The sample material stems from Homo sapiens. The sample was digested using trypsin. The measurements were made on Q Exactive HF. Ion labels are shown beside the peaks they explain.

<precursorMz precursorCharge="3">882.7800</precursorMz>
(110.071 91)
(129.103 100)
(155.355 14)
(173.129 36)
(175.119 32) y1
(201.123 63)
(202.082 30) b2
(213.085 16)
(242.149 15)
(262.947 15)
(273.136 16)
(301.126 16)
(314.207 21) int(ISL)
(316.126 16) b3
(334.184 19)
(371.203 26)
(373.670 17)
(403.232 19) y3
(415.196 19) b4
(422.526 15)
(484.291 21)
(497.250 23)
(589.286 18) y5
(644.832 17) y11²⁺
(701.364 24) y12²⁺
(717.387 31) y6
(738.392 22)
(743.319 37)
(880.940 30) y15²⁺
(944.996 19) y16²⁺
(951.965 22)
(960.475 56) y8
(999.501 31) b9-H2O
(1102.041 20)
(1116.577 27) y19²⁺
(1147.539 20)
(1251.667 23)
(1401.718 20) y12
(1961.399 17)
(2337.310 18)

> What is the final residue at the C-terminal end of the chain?
Arginine, R.

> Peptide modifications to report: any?
The answer is no.

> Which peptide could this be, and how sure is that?
1. NSNVETLKMEVISLQNEKADLDR (good)

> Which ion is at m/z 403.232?
The peak at m/z 403.232 comes from y3, that is, the last 3 residues (LDR), charge 1+.

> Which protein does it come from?
DNA repair protein RAD50 (RAD50, Q92878), residues 494 to 516.

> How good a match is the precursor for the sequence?
The calculated m/z equals 882.7850; accordingly, the error equals -5.6 ppm.